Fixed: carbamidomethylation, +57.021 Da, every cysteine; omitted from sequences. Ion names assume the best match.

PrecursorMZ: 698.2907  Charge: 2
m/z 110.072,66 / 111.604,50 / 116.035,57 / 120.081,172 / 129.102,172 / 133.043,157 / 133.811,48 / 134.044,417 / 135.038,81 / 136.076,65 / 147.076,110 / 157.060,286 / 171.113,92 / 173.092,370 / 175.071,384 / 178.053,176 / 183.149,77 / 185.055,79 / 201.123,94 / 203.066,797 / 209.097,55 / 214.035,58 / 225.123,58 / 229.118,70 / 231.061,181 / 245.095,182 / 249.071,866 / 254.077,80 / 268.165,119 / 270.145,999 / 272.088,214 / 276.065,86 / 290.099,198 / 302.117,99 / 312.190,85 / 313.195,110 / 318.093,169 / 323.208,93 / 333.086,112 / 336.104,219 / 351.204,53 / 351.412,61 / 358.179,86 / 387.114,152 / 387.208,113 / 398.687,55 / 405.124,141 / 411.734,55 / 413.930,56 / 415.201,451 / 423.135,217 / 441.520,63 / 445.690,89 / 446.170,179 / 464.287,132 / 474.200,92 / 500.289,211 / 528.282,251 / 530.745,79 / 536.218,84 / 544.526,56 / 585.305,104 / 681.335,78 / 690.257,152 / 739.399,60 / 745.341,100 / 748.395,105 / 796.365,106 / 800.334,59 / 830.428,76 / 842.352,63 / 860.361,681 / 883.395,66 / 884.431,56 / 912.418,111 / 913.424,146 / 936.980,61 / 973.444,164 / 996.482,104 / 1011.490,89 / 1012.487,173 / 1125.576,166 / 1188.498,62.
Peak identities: 134.044 -> y1 +D, 249.071 -> y2 +D, 336.104 -> y3 +S, 423.135 -> y4 +S, 536.218 -> y5 +L, 171.113 -> b2 +LG, 268.165 -> b3 +P, 415.201 -> b4 +M[Oxidation], 528.282 -> b5 +I, 585.305 -> b6 +G, 745.341 -> b7 +C, 860.361 -> b8 +D, 973.444 -> b9 +L, 116.035 -> y1-H2O, 231.061 -> y2-H2O, 318.093 -> y3-H2O, 405.124 -> y4-H2O, 351.204 -> b4-CH4SO, 464.287 -> b5-CH4SO, 681.335 -> b7-CH4SO, 796.365 -> b8-CH4SO, 842.352 -> b8-H2O, 996.482 -> b10-CH4SO, 387.208 -> a4, 500.289 -> a5, 272.088 -> int(SSD-H2O), 290.099 -> int(SSD), 302.117 -> int(GPM[Oxidation]), 333.086 -> int(GCD), 358.179 -> int(PM[Oxidation]I), 446.170 -> int(IGCD), 690.257 -> int(PM[Oxidation]IGCD), 133.043 -> imm(C(cam))
Match: LGPM[Oxidation]IGCDLSSDD [firm]
PTMs: oxidation on M4; Theoretical neutral mass: 1394.5694 Da; Explained intensity: 48%; Bonds covered: 11 of 12; Stretches of unproven order: L1-G2

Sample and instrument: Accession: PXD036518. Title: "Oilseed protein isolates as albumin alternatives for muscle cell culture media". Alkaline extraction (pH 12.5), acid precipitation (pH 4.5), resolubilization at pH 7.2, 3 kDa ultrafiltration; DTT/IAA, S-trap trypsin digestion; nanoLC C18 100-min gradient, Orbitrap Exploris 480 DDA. Sample details: organism: Glycine max; material: soybean protein isolate; extract: alkaline extraction, acid precipitation, soluble at pH 7.2, ultrafiltration 3 kDa. Digest: trypsin. The spectra come from Orbitrap Exploris 480, and fragmentation was by HCD.